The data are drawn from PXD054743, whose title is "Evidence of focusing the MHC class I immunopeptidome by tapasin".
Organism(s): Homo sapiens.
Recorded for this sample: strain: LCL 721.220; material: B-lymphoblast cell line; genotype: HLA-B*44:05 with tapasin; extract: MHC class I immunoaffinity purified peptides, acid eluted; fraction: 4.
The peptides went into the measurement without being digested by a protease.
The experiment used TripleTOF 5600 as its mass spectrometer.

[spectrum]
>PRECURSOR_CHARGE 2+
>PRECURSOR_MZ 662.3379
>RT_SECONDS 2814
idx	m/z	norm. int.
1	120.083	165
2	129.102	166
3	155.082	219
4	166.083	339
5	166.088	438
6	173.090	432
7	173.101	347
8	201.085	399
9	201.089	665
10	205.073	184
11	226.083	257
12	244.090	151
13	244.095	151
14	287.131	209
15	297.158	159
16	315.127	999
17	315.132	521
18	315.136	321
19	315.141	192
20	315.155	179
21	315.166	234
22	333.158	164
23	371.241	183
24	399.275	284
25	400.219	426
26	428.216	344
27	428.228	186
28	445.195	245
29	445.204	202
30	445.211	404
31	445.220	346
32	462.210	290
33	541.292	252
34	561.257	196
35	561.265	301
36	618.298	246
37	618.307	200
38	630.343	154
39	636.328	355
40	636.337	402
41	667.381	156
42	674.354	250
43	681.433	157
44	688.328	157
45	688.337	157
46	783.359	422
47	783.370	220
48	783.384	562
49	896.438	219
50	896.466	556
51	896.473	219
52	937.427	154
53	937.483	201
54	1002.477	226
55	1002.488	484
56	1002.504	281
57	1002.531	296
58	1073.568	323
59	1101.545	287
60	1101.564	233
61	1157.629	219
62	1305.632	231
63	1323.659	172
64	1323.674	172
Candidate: AENLLM(+15.99)GKEVGF
Assignment confidence: 99%
Not ruled out: none
Modified residues: oxidation on M6; Molecular formula: C58H94N14O19S; Precursor error: +5.4 ppm; Bond coverage: 8 of 11; Taxon: Homo sapiens; Order not fixed by the main ion series: A1-E2, G7-E9
Ions assigned: 120.083 imm F, 166.088 y1, 173.090 a2, 201.085 b2, 287.131 a3, 297.158 internal GKE-H2O, 315.132 b3, 315.166 internal GKE, 333.158 internal M(+15.99)GK, 400.219 a4, 428.216 b4, 428.228 b8-H2O++, 541.292 b5, 618.298 y11-NH3++, 636.337 y6, 688.337 b6, 783.370 y7, 896.466 y8, 1002.488 b9, 1073.568 a10, 1101.564 b10, 1323.659 parent